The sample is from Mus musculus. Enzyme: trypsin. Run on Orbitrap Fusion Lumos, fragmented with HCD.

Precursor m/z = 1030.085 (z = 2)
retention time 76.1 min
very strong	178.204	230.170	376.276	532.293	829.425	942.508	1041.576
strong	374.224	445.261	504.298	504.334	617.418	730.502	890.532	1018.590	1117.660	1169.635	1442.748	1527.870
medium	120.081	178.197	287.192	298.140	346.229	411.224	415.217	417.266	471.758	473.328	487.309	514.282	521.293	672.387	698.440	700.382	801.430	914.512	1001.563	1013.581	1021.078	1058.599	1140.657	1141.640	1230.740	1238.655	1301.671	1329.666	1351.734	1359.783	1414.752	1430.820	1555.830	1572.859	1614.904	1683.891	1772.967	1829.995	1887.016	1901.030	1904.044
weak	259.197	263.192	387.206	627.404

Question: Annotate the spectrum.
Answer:
* 230.170 = tag ion
* 259.197 = a1
* 287.192 = b1
* 298.140 = int. PAE
* 346.229 = a2
* 374.224 = b2
* 376.276 = y1
* 387.206 = int. C(cam)LL
* 411.224 = int. PAEL
* 417.266 = a3
* 445.261 = b3
* 487.309 = y2-NH3
* 504.298 = a4
* 504.334 = y2
* 514.282 = b4-H2O
* 532.293 = b4
* 617.418 = y3
* 672.387 = a6
* 700.382 = b6
* 730.502 = y4
* 801.430 = a7
* 829.425 = b7
* 890.532 = y5
* 914.512 = a8
* 942.508 = b8
* 1001.563 = y6-NH3
* 1013.581 = a9
* 1018.590 = y6
* 1021.078 = parent-H2O 2+
* 1041.576 = b9
* 1117.660 = y7
* 1141.640 = a10
* 1169.635 = b10
* 1230.740 = y8
* 1301.671 = a11
* 1329.666 = b11
* 1359.783 = y9
* 1414.752 = a12
* 1430.820 = y10
* 1442.748 = b12
* 1527.870 = y11
* 1555.830 = b13
* 1614.904 = y12
* 1683.891 = b14
* 1772.967 = y14

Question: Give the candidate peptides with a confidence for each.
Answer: (tmt)-GSASPAELVQC(cam)LLQK(tmt) (0.99)

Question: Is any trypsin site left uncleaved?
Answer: No, none.